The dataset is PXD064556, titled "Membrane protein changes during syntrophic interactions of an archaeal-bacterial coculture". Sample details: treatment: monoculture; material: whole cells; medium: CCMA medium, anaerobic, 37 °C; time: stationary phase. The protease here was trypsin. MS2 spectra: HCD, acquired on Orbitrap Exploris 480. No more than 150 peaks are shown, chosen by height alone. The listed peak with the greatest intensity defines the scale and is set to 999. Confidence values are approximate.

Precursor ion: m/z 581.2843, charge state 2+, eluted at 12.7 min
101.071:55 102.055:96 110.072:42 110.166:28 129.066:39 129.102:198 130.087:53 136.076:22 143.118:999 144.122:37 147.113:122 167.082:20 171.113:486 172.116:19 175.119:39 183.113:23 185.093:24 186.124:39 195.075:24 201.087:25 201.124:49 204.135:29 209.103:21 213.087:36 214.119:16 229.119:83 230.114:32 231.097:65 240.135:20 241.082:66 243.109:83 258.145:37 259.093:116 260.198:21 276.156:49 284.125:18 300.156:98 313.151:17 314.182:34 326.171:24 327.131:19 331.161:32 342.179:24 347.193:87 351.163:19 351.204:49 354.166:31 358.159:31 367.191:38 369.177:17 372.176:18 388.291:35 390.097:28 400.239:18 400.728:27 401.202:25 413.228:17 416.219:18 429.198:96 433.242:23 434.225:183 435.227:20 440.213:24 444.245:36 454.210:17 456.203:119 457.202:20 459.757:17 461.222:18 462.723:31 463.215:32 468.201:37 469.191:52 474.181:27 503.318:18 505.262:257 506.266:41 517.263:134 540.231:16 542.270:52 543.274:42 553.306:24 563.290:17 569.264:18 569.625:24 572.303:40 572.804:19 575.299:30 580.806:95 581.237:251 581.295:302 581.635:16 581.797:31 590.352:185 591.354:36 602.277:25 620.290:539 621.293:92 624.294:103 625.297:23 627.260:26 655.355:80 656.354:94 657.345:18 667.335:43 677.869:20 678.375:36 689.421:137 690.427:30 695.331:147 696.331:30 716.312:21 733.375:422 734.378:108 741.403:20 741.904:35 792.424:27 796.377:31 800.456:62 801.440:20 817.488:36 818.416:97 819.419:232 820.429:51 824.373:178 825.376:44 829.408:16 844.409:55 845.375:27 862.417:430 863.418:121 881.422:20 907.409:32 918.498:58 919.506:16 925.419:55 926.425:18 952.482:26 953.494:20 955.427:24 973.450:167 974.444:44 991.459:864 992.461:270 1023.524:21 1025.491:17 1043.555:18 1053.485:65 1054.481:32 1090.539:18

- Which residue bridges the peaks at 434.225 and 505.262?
  The two peaks differ by 71.037; this matches alanine (A), residue mass 71.037.

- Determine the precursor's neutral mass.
  That works out to 1160.554 Da: (m/z − 1.00728) × 2.

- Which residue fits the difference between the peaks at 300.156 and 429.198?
  The separation is 129.042, consistent with glutamate (E) at residue mass 129.043.

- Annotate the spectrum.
  - 147.113: y1+ +K
- 276.156: y2+ +E
- 347.193: y3+ +A
- 434.225: y4+ +S
- 505.262: y5+ +A
- 620.290: y6+ +D
- 733.375: y7+ +I
- 367.191: y7++
- 862.417: y8+ +E
- 991.459: y9+ +E
- 171.113: b2+ +AV
- 300.156: b3+ +E
- 429.198: b4+ +E
- 129.102: y1-H2O+
- 130.087: y1-NH3+
- 258.145: y2-H2O+
- 416.219: y4-H2O+
- 602.277: y6-H2O+
- 844.409: y8-H2O+
- 973.450: y9-H2O+
- 143.118: a2+
- 401.202: a4+
- 201.087: internal AE
- 201.124: internal VE-CO
- 229.119: internal VE
- 230.114: internal ASA
- 231.097: internal EE-CO
- 241.082: internal EE-H2O
- 259.093: internal EE
- 354.166: internal EEI-H2O
- 358.159: internal VEE
- 372.176: internal EEI
- 102.055: Imm-E
- 144.122: a2+ M+1
- 172.116: b2+ M+1
- 435.227: y4+ M+1
- 506.266: y5+ M+1
- 621.293: y6+ M+1
- 734.378: y7+ M+1
- 863.418: y8+ M+1
- 992.461: y9+ M+1

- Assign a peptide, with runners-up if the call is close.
  AVEEIDASAEK 99%
Likely interfering peptide: GANVYIETHR, 2+, precursor 580.30. Ions: b2+ 129.066, y1+ 175.119, b3+ 243.109, b4+ 342.179, y3+ 413.228, y4+ 542.270, y5+ 655.355, y6+ 818.416